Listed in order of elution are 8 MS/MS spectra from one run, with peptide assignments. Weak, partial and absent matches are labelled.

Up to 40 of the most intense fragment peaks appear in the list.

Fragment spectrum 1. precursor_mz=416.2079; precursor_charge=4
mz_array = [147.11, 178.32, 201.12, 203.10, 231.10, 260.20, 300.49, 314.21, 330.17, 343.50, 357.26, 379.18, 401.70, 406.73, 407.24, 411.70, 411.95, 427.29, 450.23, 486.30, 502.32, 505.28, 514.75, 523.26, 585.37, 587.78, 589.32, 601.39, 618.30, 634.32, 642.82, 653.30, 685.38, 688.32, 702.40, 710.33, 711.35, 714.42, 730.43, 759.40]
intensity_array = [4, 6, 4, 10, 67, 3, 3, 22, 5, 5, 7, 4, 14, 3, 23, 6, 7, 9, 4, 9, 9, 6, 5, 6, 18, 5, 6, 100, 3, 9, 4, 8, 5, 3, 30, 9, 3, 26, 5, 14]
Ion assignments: y1+ at 147.11; y2+ at 260.20; b9+++ at 300.49; b10+++ at 343.50; c3+ at 379.18; b8++ at 401.70; precursor-H2O++++ at 411.70; precursor-NH3++++ at 411.95; b9++ at 450.23; y4+ at 505.28; b10++ at 514.75; c10++ at 523.26; c11++ at 587.78; z5+ at 618.30; y5+ at 634.32; z12++ at 642.82; c12++ at 653.30; c13++ at 710.33; z13++ at 711.35
Putative peptide: SHHNVGGLPEEMNLK 0.99

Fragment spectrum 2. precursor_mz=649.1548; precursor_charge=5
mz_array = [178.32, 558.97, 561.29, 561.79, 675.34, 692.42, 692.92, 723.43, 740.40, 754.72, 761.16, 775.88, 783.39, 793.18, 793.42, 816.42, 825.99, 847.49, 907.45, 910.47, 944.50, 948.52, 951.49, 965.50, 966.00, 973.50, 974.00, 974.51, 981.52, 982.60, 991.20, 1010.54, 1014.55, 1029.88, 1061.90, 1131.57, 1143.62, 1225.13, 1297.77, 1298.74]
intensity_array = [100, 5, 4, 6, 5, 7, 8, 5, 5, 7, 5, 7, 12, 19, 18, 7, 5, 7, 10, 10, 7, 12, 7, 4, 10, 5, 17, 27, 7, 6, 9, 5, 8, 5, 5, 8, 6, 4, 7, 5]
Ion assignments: z10++ at 561.29; y6+ at 675.34; c14++ at 723.43; y14++ at 783.39; z22+++ at 816.42; c16++ at 847.49; y16++ at 907.45; z25+++ at 910.47; c10+ at 982.60
Putative peptide: GQVLVKPGSVKPHTTFEAEVYVLSKEEGGR 0.90

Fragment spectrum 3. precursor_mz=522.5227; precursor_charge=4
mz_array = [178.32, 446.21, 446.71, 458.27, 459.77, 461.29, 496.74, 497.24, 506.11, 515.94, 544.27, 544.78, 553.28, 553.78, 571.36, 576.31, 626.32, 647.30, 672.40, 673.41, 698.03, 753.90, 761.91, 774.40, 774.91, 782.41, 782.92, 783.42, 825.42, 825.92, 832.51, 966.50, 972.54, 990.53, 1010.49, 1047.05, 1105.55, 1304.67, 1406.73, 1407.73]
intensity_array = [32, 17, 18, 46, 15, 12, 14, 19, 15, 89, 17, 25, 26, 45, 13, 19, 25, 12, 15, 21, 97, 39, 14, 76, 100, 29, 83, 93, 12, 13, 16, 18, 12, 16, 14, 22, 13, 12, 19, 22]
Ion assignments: y14-NH3++ at 774.40; z14++ at 774.91; z7+H+ at 782.41; y14++ at 782.92; y14++ iso1 at 783.42; z15++ at 825.42; z15++ iso1 at 825.92; y12+ at 1406.73; y12+ iso1 at 1407.73
Putative peptide: GVQHTTGGYLLYAALTHER 0.60

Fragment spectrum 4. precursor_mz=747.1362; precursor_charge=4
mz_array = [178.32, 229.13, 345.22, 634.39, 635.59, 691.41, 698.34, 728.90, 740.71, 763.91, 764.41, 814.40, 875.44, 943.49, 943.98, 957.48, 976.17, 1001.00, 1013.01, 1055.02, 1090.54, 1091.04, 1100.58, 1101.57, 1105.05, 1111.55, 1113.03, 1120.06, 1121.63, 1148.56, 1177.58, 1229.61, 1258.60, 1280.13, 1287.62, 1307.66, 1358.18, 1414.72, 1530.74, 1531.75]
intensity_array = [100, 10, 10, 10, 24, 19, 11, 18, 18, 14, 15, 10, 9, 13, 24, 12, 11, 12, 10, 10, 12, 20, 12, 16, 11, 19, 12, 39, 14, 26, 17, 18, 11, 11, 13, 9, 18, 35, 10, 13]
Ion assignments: y3+ at 345.22; c6+ at 634.39; c7+ at 691.41; z14++ at 728.90; c18++ at 943.49; z18++ at 943.98; z28+++ at 957.48; c19++ at 1001.00; c11+ at 1100.58; z11+ at 1101.57; z21++ at 1105.05; z22++ at 1148.56; c24++ at 1229.61; z24++ at 1258.60; c25++ at 1280.13; c27++ at 1358.18; c28++ at 1414.72; c15+ at 1530.74; c15+ iso1 at 1531.75
Putative peptide: VAIIGYGSQGHAQAC[+57.0215]NLKDSGVDVTVGLR 0.99

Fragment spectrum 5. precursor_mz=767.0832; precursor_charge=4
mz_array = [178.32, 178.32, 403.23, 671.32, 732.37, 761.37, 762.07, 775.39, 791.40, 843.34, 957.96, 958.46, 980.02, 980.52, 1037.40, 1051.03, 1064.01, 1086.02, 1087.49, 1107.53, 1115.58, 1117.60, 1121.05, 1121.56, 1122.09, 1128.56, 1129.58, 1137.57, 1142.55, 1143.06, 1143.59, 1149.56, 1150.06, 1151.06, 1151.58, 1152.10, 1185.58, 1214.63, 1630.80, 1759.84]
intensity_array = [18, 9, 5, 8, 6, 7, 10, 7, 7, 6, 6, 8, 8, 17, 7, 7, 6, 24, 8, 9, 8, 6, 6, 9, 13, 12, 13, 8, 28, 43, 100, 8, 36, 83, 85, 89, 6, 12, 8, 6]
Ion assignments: c14++ at 843.34; c18++ at 1037.40
Putative peptide: GTNPDNEEEEMERHADDSEPFSALAFK 0.60

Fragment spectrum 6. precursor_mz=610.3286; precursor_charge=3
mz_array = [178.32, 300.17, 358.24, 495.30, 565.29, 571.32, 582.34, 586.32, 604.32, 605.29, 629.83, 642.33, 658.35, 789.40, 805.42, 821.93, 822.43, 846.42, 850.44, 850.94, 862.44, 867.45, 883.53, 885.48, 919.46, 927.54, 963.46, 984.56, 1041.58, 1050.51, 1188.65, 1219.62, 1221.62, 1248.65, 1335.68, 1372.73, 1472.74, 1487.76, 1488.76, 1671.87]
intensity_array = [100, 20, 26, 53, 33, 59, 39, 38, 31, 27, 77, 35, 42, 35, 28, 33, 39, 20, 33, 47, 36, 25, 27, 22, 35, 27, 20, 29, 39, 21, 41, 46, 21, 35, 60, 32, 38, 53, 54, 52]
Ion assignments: c4+ at 358.24; c5+ at 495.30; y5+ at 571.32; c6+ at 582.34; b12++ at 586.32; precursor-H2O+++ at 604.32; b13++ at 629.83; z6+ at 642.33; y6+ at 658.35; z7+ at 789.40; y7+ at 805.42; z16++ at 821.93; z16++ iso1 at 822.43; z8+ at 846.42; z17++ at 850.44; z17++ iso1 at 850.94; y8+ at 862.44; y9+ at 919.46; c9+ at 927.54; c10+ at 984.56; c11+ at 1041.58; z10+ at 1050.51; c12+ at 1188.65; z12+ at 1248.65; z13+ at 1335.68; c14+ at 1372.73; z14+ at 1472.74; c15+ at 1487.76; y14+ at 1488.76; c17+ at 1671.87
Putative peptide: IGAVHSVVFGGFSPDALR 0.99

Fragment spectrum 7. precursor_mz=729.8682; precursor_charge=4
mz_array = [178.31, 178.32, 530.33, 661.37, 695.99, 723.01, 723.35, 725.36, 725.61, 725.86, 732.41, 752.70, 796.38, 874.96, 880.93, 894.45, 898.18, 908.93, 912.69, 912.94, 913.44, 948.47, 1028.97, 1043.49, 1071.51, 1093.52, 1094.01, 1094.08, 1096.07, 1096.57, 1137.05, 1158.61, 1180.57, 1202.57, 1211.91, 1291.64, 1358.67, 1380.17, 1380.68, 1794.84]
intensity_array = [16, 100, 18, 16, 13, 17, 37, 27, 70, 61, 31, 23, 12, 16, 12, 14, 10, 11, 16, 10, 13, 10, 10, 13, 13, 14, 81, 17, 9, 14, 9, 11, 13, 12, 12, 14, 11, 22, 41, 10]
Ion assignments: y4+ at 530.33; y5+ at 661.37; b19+++ at 695.99; precursor-H2O++++ at 725.36; precursor-NH3++++ at 725.61; precursor-NH3++++ iso1 at 725.86; y6+ at 732.41; b21+++ at 752.70; b22+++ at 796.38; c16++ at 908.93; z25+++ at 948.47; b19++ at 1043.49; c21++ at 1137.05; z11+ at 1158.61; c22++ at 1202.57; c25++ at 1380.17; c25++ iso1 at 1380.68
Putative peptide: GYVYIHPYDDPHTIAGQGTVAMEILR 0.90

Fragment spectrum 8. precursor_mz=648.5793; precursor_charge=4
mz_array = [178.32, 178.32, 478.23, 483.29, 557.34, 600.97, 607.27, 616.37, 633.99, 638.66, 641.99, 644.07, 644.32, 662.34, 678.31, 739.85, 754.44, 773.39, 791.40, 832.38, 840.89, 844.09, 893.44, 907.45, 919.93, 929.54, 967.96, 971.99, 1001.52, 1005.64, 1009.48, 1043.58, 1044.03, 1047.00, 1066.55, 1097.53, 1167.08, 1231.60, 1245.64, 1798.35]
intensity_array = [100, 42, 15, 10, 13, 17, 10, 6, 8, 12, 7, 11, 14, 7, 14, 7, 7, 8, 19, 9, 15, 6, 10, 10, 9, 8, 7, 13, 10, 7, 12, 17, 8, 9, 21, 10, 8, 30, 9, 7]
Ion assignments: y4+ at 478.23; b5+ at 483.29; c6+ at 557.34; y5+ at 607.27; precursor-H2O++++ at 644.07; precursor-NH3++++ at 644.32; y6+ at 678.31; y14++ at 739.85; b8+ at 754.44; y7-H2O+ at 773.39; y7+ at 791.40; z16++ at 832.38; c10+ at 929.54; z19++ at 967.96; c11+ at 1043.58; z21++ at 1047.00; c13+ at 1245.64
Putative peptide: AIAQVGTISANSDSSIGDIIAEAMEK 0.90

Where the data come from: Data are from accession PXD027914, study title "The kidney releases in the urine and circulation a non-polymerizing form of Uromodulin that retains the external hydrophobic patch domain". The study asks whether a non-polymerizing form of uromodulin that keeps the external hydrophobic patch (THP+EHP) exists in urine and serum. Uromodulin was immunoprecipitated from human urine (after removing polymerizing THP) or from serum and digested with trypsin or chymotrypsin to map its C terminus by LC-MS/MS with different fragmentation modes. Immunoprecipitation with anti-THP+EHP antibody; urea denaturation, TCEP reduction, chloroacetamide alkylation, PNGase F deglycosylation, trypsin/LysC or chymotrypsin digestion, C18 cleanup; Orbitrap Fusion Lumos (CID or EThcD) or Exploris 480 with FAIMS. Conditions of this sample: organism: Homo sapiens; method: Orbitrap Fusion Lumos, trypsin digest, EThcD. Protein cleavage by trypsin. Fragmentation = EThcD.